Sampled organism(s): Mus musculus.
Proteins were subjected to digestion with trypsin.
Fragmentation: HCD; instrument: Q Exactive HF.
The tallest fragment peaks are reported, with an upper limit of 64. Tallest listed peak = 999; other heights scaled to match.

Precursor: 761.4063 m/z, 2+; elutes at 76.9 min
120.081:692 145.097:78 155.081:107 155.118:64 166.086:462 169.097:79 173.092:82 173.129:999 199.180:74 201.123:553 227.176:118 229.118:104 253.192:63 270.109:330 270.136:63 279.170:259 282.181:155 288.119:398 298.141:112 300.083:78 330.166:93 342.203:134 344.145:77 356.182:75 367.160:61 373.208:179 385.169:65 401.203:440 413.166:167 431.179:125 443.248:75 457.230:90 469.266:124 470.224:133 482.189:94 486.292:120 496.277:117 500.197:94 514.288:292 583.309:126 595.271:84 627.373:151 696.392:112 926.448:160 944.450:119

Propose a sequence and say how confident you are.
ATDLLLDDSLVSLF
Conf.: 0.99

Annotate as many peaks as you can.
| m/z | ion |
|---|---|
| 166.086 | y1 |
| 279.170 | y2 |
| 173.092 | b2 |
| 288.119 | b3 |
| 401.203 | b4 |
| 514.288 | b5 |
| 627.373 | b6 |
| 944.450 | b9 |
| 155.081 | b2-H2O |
| 270.109 | b3-H2O |
| 496.277 | b5-H2O |
| 926.448 | b9-H2O |
| 145.097 | a2 |
| 373.208 | a4 |
| 486.292 | a5 |
| 173.129 | int(SL-CO) |
| 199.180 | int(LL-CO) |
| 201.123 | int(SL) |
| 227.176 | int(LL) |
| 229.118 | int(DL) |
| 330.166 | int(TDL) |
| 342.203 | int(DLL) |
| 344.145 | int(LDD) |
| 431.179 | int(LDDS) |
| 443.248 | int(TDLL) |
| 457.230 | int(LLDD) |
| 120.081 | Imm-F |

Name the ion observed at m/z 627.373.
The peak at m/z 627.373 is assigned to b6, which represents the first 6 residues (ATDLLL), charge 1+.

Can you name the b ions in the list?
b2, b3, b4, b5, b6 and b9.

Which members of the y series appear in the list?
y1 and y2.

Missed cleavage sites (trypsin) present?
The peptide contains none.